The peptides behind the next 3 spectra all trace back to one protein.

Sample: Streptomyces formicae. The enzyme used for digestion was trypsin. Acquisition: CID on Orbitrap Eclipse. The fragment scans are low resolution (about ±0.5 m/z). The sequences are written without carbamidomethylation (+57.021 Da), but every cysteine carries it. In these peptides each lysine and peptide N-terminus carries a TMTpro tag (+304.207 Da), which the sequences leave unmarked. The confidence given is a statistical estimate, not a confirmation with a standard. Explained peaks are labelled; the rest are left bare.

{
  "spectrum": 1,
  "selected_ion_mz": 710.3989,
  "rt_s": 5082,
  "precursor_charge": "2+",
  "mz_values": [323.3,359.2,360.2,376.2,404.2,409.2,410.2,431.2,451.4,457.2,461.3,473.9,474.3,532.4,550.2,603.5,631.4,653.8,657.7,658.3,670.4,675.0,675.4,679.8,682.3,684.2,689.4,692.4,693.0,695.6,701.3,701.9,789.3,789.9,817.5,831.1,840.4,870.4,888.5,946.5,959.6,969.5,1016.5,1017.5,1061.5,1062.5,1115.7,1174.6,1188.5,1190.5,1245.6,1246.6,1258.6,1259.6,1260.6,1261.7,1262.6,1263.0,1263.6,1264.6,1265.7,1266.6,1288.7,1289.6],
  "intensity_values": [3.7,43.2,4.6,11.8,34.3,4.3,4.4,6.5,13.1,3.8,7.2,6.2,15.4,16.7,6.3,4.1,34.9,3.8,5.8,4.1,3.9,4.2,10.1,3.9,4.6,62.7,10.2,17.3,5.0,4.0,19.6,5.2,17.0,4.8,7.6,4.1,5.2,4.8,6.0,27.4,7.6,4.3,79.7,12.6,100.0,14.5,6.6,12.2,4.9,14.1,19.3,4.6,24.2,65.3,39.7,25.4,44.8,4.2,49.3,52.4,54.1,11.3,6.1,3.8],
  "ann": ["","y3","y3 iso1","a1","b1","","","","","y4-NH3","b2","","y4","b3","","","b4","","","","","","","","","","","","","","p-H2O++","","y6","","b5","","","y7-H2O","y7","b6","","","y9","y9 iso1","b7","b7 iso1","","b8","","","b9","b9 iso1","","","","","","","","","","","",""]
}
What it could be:
* VGAVWEDLAR, probability 99%

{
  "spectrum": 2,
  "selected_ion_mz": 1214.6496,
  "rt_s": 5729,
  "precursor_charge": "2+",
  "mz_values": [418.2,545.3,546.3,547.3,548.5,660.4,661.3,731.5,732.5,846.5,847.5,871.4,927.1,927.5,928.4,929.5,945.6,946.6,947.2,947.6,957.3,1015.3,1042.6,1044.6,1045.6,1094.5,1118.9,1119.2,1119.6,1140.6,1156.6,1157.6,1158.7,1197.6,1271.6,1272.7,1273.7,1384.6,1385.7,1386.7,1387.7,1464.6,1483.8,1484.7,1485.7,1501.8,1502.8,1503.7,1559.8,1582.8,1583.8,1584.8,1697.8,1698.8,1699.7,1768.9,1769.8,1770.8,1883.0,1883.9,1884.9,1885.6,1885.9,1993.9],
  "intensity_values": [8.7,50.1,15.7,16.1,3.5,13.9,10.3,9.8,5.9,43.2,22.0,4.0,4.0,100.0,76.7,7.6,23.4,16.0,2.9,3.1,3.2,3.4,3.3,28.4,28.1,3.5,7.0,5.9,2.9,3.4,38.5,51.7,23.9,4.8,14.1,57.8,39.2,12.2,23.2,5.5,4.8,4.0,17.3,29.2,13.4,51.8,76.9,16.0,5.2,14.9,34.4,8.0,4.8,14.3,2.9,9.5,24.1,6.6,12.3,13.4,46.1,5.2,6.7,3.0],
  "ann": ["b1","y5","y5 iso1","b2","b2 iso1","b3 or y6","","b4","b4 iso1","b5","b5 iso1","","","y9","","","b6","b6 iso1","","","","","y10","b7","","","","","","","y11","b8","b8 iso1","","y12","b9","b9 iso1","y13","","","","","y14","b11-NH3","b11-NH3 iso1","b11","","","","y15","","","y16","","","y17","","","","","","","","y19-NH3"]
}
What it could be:
* LEIADVVIDNDGPIDGLAER, probability 98%

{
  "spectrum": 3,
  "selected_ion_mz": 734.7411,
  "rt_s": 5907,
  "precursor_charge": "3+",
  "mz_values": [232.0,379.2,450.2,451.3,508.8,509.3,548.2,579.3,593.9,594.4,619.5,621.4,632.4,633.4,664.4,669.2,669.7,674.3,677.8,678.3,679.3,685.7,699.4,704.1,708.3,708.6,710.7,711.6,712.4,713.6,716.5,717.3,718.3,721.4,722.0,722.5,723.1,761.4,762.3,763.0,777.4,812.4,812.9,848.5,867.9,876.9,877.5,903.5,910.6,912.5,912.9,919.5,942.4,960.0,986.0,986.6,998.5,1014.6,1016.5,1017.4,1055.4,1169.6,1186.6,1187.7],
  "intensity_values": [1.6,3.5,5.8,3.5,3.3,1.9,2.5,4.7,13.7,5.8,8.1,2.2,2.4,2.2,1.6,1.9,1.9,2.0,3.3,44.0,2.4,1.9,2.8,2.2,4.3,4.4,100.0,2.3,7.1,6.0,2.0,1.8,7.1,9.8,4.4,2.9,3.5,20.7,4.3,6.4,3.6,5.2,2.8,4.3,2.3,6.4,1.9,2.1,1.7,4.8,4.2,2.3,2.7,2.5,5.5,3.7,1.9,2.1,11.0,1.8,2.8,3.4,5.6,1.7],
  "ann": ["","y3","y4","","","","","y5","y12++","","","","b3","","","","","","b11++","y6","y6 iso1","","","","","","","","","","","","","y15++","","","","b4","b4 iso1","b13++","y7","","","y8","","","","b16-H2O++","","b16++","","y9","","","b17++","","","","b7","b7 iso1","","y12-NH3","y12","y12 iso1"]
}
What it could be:
* EVVEPGTPGLAAVVEAFGR, probability 99%

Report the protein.
Dephospho-CoA kinase (coaE, A0A291Q662).

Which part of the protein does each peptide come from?
EVVEPGTPGLAAVVEAFGR (37-55), LEIADVVIDNDGPIDGLAER (166-185), VGAVWEDLAR (186-195).

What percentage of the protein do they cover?
Covered residues: 49/201 (24%).